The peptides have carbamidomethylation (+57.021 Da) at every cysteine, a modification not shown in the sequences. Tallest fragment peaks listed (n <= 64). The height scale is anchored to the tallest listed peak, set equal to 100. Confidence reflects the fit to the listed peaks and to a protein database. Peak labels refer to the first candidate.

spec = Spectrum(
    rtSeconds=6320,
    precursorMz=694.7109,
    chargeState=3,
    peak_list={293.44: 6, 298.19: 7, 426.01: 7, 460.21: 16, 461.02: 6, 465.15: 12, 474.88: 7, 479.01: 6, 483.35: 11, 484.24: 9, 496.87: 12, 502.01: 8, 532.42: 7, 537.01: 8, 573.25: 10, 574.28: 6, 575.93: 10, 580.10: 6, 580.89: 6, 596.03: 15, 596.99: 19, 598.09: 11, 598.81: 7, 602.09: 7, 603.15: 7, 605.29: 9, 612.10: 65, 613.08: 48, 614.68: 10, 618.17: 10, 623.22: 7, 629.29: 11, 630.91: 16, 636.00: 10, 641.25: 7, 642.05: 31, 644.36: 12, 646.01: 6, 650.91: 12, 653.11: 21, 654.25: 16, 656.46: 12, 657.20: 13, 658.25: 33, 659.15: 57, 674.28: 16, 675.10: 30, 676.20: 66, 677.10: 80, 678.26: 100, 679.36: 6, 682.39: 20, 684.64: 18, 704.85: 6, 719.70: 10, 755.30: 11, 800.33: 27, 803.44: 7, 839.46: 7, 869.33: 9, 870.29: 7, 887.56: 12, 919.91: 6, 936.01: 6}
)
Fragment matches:
- 460.21: y4
- 461.02: y4 M+1
- 573.25: y5
- 642.05: b14++
- 644.36: y6
- 656.46: b6
- 678.26: y15++
- 755.30: b17++
- 800.33: y8
- 887.56: y9
- 919.91: y20++
Sequences that fit: {"DQLADIAAAAALASGVALDAVR": 0.90}
Modified residues: none
Molecular formula: C89H152N26O31
Theoretical neutral mass: 2081.1117 Da
Mass error: -0.4 ppm
Backbone bonds with an ion: 8 of 21
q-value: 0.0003
Measured neutral mass: 2081.111 Da

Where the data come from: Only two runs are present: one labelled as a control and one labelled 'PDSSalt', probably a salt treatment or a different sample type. Digestion was done with trypsin. Note that fragmentation was by CID. Fragment tolerance: 0.5 m/z.